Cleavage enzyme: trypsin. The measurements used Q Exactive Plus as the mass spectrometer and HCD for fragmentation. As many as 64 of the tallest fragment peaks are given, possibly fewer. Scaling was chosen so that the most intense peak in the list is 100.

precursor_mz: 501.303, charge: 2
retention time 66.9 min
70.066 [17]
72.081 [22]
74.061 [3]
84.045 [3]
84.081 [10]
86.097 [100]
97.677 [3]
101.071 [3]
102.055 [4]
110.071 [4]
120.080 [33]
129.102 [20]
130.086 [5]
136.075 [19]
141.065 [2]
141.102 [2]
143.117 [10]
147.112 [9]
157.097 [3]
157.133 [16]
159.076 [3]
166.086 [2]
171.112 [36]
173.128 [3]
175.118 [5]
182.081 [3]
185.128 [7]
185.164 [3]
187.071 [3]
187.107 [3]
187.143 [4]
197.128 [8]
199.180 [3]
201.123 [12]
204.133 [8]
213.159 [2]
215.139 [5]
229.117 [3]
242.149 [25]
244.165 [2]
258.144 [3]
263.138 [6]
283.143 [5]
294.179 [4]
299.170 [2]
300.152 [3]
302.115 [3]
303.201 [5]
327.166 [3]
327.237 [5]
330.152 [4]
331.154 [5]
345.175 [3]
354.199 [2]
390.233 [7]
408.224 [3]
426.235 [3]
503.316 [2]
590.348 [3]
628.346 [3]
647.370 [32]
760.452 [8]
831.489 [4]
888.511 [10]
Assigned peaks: 147.11 is y1 | 204.13 is y2 | 303.20 is y3 | 390.23 is y4 | 503.32 is y5 | 590.35 is y6 | 647.37 is y7 | 760.45 is y8 | 831.49 is y9 | 888.51 is y10 | 171.11 is b2 | 242.15 is b3 | 129.10 is y1-H2O | 130.09 is y1-NH3 | 187.11 is y2-NH3 | 143.12 is a2 | 157.10 is internal VG | 157.13 is internal AI-CO | 173.13 is internal SL-CO | 185.13 is internal AI | 201.12 is internal SL | 258.14 is internal IGS | 299.17 is internal GAIG | 345.18 is internal GSLS | 72.08 is immonium V | 84.08 is immonium K-NH3 | 86.10 is immonium L/I
Sequences that fit:
  LGAIGSLSVGK (0.99)
Elemental formula: C44H80N12O14 | Neutral mass: 1000.591 Da